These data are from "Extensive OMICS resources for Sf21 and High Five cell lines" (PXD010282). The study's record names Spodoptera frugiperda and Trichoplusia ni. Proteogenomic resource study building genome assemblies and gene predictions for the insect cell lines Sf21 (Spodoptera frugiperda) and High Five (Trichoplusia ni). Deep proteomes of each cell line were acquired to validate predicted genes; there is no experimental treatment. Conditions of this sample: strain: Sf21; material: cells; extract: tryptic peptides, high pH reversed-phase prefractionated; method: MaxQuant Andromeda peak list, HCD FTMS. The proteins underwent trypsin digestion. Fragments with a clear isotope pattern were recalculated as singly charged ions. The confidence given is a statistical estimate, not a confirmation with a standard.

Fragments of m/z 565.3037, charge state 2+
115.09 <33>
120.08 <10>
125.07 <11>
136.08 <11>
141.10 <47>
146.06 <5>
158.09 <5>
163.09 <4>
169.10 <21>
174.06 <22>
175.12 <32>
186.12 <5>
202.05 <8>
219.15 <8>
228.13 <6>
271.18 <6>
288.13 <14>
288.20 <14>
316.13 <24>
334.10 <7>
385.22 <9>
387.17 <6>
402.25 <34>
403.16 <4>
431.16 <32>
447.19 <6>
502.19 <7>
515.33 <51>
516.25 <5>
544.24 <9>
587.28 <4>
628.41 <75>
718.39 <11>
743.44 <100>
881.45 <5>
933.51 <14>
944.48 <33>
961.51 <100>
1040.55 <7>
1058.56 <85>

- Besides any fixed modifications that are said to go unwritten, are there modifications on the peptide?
  Yes, the peptide has dioxidation on W3.

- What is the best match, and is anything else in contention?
  APW[Dioxidation]DLLNLR
How sure: fairly confident, 90%

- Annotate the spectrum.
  {"y1 +R": 175.12, "y2 +L": 288.20, "y3 +N": 402.25, "y4 +L": 515.33, "y5 +L": 628.41, "y6 +D": 743.44, "y7 +W[Dioxidation]": 961.51, "y8 +P": 1058.56, "b2 +AP": 169.10, "b3 +W[Dioxidation]": 387.17, "b4 +D": 502.19, "y1-NH3": 158.09, "y2-NH3": 271.18, "y3-NH3": 385.22, "y7-NH3": 944.48, "y8-H2O": 1040.55, "a2": 141.10, "internal LN": 228.13, "internal PW[Dioxidation]-CO": 288.13, "internal PW[Dioxidation]": 316.13, "internal W[Dioxidation]D": 334.10, "internal PW[Dioxidation]D": 431.16, "internal W[Dioxidation]DL": 447.19, "internal PW[Dioxidation]DL": 544.24}

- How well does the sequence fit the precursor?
  Calc. m/z 565.3037, error +0.1 ppm.

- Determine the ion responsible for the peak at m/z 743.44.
  Identity of m/z 743.44: y6 - the last 6 residues (DLLNLR), charge 1+.

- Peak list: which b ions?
  b2, b3 and b4.

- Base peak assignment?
  m/z 743.44 = y6; the last 6 residues (DLLNLR), charge 1+.